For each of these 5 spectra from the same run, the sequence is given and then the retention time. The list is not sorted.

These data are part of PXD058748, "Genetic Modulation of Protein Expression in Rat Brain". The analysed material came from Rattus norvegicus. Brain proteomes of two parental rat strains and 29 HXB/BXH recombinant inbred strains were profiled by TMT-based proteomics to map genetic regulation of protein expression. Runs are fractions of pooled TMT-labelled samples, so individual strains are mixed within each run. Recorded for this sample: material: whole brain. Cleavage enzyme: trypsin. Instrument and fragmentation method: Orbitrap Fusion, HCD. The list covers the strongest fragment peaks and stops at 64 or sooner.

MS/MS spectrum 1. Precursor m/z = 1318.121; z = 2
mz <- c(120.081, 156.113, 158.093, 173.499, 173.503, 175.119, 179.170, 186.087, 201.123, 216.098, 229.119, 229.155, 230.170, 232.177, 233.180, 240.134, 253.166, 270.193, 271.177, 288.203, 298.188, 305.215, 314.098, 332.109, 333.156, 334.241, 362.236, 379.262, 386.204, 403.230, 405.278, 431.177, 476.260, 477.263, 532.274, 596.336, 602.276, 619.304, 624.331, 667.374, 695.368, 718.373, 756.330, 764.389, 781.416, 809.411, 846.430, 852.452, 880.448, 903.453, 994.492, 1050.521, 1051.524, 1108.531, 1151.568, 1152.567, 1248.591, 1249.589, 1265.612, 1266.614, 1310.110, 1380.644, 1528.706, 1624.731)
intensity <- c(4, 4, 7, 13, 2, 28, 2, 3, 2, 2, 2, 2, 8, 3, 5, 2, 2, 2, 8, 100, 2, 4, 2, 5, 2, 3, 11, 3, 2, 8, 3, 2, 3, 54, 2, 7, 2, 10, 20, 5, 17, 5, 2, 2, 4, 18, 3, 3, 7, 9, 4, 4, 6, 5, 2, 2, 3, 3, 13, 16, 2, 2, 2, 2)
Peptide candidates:
1. [+304.2071]-GDFANANNFDNTFGQVSEDLR - very strong
Fragment matches: y2 at 288.203 | b2 at 477.263 | y1 at 175.119 | b3 at 624.331 | b5 at 809.411 | b4 at 695.368 | y11 M+1 at 1266.614 | y11 at 1265.612 | b1 at 362.236 | y5 at 619.304 | y8 at 903.453 | y3 at 403.230 | y2-NH3 at 271.177 | y1-NH3 at 158.093 | b6 at 880.448 | a3 at 596.336 | a4 at 667.374 | SED internal at 332.109 | b8 at 1108.531 | y6 at 718.373 | intact tag at 305.215 | immonium F at 120.081 | b7 at 994.492 | y9 at 1050.521 | a5 at 781.416 | AN internal at 186.087 | y11-NH3 M+1 at 1249.589 | y7 at 846.430 | y11-NH3 at 1248.591 | a6 at 852.452 | a1 at 334.241 | FAN internal at 333.156 | y10 M+1 at 1152.567 | DL-CO internal at 201.123 | y5-NH3 at 602.276 | y10 at 1151.568 | y3-NH3 at 386.204 | y12 at 1380.644 | y4 at 532.274 | VSED internal at 431.177 | y2-H2O at 270.193 | NT internal at 216.098 | DL internal at 229.119 | y14-NH3 at 1624.731 | SED-H2O internal at 314.098
Recorded at 77.4 min

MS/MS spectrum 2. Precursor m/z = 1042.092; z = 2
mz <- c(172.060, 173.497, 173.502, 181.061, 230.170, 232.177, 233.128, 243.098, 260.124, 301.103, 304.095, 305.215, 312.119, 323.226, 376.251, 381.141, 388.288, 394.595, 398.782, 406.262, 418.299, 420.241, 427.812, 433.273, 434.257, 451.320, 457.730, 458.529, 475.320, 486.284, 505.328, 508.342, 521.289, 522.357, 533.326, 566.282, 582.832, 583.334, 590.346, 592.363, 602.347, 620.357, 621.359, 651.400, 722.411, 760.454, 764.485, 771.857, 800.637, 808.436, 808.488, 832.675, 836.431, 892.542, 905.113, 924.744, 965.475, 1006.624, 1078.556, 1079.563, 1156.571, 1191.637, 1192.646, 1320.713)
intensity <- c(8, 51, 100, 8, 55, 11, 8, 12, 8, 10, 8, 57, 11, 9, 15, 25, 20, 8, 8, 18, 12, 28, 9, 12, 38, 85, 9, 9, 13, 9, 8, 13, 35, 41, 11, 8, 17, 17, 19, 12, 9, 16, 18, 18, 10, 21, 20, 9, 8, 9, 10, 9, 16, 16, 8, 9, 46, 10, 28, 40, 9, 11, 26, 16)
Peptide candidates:
1. [+304.2071]-ESVSEELLQLEAK[+304.2071] - very strong
Fragment matches: y1 at 451.320 | intact tag at 305.215 | b6 at 965.475 | y2 at 522.357 | b1 at 434.257 | b2 at 521.289 | b7 at 1078.556 | y4 at 764.485 | y3 at 651.400 | a1 at 406.262 | b3 at 620.357 | y5 at 892.542 | b5 at 836.431 | a3 at 592.363 | b8 at 1191.637 | a5 at 808.436 | b3-H2O at 602.347 | y2-NH3 at 505.328
Recorded at 80.8 min

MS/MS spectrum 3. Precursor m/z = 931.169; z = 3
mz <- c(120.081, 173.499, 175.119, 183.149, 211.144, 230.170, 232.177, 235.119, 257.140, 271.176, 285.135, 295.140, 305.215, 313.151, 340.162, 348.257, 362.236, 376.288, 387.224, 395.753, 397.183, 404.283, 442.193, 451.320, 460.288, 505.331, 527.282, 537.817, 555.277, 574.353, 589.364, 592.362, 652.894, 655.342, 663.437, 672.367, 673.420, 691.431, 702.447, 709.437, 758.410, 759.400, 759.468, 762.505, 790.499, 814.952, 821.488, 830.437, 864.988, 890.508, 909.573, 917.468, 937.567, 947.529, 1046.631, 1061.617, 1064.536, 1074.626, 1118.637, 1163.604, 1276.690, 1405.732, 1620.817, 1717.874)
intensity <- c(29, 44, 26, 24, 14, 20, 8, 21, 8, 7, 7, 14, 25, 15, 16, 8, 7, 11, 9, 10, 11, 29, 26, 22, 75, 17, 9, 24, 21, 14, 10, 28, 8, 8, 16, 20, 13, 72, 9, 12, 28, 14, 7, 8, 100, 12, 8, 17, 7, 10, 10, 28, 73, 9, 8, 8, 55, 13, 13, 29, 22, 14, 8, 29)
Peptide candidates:
1. [+304.2071]-VTSVVFHPSQELVFSASPDATIR - very strong
Fragment matches: b5 at 790.499 | y4 at 460.288 | b6 at 937.567 | b4 at 691.431 | y10 at 1064.536 | y16 at 1717.874 | immonium F at 120.081 | b1 at 404.283 | y11 at 1163.604 | b11 2+ at 758.410 | b3 at 592.362 | y9 at 917.468 | y1 at 175.119 | PSQE internal at 442.193 | intact tag at 305.215 | b7 2+ at 537.817 | y12 at 1276.690 | HP internal at 235.119 | PSQEL internal at 555.277 | y6 at 672.367 | y8 at 830.437 | b2 at 505.331 | a4 at 663.437 | PSQ internal at 313.151 | PSQ-H2O internal at 295.140 | b3-H2O at 574.353 | y13 at 1405.732 | y7 at 759.400 | b7 at 1074.626 | b4-H2O at 673.420 | b12 2+ at 814.952 | a1 at 376.288 | a6 at 909.573 | TSVV internal at 387.224 | y6-NH3 at 655.342 | a5 at 762.505 | y15 at 1620.817 | FH-CO internal at 257.140 | a7 at 1046.631 | y2-NH3 at 271.176 | FH internal at 285.135
Recorded at 80.8 min

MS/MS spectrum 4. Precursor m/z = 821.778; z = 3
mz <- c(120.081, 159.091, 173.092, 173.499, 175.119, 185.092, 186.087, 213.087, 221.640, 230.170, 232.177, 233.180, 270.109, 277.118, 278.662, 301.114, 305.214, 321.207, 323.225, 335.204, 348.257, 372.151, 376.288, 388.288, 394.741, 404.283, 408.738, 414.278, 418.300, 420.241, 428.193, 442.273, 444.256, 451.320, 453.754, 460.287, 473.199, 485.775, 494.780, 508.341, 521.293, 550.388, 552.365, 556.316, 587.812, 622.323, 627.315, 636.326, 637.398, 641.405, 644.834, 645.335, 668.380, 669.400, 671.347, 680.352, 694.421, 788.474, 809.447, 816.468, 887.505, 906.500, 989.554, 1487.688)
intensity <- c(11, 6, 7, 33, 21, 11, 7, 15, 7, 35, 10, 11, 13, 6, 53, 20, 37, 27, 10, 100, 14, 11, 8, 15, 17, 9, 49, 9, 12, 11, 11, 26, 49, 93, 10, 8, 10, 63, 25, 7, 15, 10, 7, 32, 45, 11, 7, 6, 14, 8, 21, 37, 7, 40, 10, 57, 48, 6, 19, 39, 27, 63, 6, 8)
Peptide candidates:
1. [+304.2071]-HNLFATADNAVVPDGWK[+304.2071] - very strong
Fragment matches: b3 2+ at 335.204 | y1 at 451.320 | b6-H2O 2+ at 485.775 | y5 at 906.500 | b10 2+ at 680.352 | b2 2+ at 278.662 | b4 2+ at 408.738 | b5 2+ at 444.256 | y3 at 694.421 | b8 2+ at 587.812 | b3 at 669.400 | b4 at 816.468 | intact tag at 305.214 | b2 at 556.316 | b5 at 887.505 | b1 at 442.273 | b6 2+ at 494.780 | b9 2+ at 644.834 | ADN internal at 301.114 | y4 at 809.447 | b7-H2O 2+ at 521.293 | PD internal at 213.087 | y2 at 637.398 | PDG internal at 270.109 | ADNA internal at 372.151 | immonium F at 120.081 | PD-CO internal at 185.092 | b10-H2O 2+ at 671.347 | y5 2+ at 453.754 | a1 at 414.278 | a3 at 641.405 | NA internal at 186.087 | AT internal at 173.092 | b1 2+ at 221.640 | a4 at 788.474 | b9-NH3 2+ at 636.326 | immonium W at 159.091
Recorded at 68.8 min

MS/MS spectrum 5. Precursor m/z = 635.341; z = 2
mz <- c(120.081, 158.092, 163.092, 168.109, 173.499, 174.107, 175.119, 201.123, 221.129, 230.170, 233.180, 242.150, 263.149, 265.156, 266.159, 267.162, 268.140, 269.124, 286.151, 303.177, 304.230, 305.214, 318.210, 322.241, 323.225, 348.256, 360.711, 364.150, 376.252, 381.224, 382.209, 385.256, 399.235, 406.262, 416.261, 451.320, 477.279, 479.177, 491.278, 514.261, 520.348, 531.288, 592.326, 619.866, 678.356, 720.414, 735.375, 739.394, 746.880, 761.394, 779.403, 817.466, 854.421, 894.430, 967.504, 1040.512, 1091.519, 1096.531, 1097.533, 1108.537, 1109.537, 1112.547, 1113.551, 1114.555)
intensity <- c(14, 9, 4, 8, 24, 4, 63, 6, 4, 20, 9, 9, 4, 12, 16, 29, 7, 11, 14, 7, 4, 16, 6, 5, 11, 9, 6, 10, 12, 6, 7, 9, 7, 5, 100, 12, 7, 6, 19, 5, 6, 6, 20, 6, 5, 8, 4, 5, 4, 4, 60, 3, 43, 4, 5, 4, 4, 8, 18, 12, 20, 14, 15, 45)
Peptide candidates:
1. [+304.2071]-ADTFDLQR - very strong
Fragment matches: y3 at 416.261 | y1 at 175.119 | y6 at 779.403 | b5 at 854.421 | b3 at 592.326 | b2 at 491.278 | intact tag at 305.214 | immonium F at 120.081 | y2-NH3 at 286.151 | b1 at 376.252 | DTF internal at 364.150 | LQ internal at 242.150 | a1 at 348.256 | y1-NH3 at 158.092 | y2 at 303.177 | y3-NH3 at 399.235 | DTFD internal at 479.177 | y4 at 531.288 | y4-NH3 at 514.261 | b6 at 967.504 | b4 at 739.394 | y5 at 678.356 | y7 at 894.430 | y6-H2O at 761.394
Recorded at 33.8 min